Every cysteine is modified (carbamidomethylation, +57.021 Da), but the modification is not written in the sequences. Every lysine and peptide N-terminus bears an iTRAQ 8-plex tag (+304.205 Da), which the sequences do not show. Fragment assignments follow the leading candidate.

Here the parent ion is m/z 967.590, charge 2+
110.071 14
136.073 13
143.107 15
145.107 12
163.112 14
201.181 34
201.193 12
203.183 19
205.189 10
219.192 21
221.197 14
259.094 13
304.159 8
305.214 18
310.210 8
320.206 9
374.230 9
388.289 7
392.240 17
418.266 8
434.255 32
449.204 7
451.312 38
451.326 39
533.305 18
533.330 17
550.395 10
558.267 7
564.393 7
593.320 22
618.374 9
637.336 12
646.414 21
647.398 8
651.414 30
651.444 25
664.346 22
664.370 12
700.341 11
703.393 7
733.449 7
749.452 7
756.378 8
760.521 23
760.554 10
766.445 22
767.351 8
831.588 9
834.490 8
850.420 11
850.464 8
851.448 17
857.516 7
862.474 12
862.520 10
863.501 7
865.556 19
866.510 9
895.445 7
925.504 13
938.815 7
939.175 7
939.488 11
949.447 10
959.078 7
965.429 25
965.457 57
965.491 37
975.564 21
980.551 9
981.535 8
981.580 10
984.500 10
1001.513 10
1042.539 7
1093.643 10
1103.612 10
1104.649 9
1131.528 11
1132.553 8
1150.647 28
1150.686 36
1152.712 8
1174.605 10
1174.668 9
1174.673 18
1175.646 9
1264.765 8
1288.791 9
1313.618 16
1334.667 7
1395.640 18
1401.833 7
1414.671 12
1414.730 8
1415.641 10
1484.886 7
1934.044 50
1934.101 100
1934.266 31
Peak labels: y1 451.312 | y2 550.395 | y4 760.521 | y9 1288.791 | b1 434.255 | b2 533.330 | b3 646.414 | b4 733.449 | b5 862.474 | b6 975.564 | b7 1103.612 | b8 1174.668 | a5 834.490 | prec-17(2+) 959.078 | whole tag 305.214
Candidates:
1. EVISELQAPIVK (confidence 0.90)
Modified residues: only the fixed ones
Molecular formula: C74[13C]14H152N20[15N]2O25
Calculated mass: 1933.1709 Da
Explained intensity: 16%
Precursor neutral mass: 1933.165 Da

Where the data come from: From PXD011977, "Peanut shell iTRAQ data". The sample comes from Arachis hypogaea. Sample details: run type: fraction series; material: shell; extract: high-pH reversed-phase peptide fraction; itraq channels: mixed treatment conditions. The proteins were cleaved with trypsin. Run on TripleTOF 5600.